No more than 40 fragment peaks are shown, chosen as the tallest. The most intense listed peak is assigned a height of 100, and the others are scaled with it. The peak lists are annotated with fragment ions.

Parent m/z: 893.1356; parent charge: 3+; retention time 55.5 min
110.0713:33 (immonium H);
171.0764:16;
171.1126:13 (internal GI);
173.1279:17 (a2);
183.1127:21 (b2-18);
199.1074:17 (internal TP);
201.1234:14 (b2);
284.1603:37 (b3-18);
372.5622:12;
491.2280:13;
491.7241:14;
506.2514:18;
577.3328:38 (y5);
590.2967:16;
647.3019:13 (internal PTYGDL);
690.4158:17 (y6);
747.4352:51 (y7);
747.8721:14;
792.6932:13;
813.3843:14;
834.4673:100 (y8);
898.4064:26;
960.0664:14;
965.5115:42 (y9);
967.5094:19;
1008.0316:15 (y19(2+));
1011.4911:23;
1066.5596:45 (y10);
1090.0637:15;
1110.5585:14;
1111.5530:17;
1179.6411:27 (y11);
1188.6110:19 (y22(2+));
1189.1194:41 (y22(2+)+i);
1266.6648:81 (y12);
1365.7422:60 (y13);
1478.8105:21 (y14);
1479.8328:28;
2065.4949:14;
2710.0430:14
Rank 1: LSTPTYGDLNHLVSLTMSGITTSLR (0.99)
Formula: C116H193N31O39S; Intensity explained: 70%; Bonds covered: 13 of 24; Precursor neutral mass: 2676.385 Da

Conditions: Proteins were digested with trypsin. The mass spectrometer was Q Exactive.